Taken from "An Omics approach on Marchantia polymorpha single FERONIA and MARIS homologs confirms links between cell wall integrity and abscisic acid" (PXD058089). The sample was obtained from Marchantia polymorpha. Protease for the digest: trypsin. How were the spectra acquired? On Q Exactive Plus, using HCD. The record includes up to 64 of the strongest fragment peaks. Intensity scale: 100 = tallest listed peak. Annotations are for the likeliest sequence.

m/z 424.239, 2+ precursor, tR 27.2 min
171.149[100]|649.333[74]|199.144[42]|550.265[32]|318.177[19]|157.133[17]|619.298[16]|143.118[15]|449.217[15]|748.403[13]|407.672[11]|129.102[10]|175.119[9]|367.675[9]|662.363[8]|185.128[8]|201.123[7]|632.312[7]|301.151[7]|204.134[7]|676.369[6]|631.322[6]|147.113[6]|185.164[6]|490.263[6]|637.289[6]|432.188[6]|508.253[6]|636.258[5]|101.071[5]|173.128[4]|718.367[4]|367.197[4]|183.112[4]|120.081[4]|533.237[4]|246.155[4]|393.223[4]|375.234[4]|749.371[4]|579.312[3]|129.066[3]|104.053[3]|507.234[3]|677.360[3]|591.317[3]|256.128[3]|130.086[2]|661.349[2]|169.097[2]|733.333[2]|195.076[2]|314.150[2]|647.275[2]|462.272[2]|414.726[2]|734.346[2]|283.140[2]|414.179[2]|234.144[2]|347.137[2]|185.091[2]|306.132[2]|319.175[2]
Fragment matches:
m/z 147.11: y1
m/z 204.13: y2
m/z 318.18: y3
m/z 449.22: y4
m/z 550.27: y5
m/z 649.33: y6
m/z 748.40: y7
m/z 199.14: b2
m/z 129.10: y1-H2O
m/z 130.09: y1-NH3
m/z 301.15: y3-NH3
m/z 432.19: y4-NH3
m/z 533.24: y5-NH3
m/z 631.32: y6-H2O
m/z 632.31: y6-NH3
m/z 171.15: a2
m/z 173.13: internal-VT-CO
m/z 183.11: internal-VT-H2O
m/z 201.12: internal-VT
m/z 347.14: internal-TMN
m/z 104.05: M immonium
Assignment: VVVTMNGK
Confidence in the match: 99%
Modifications: none
Chemical formula: C36H66N10O11S
Matched intensity: 63%
Cleavages seen: 7 of 7
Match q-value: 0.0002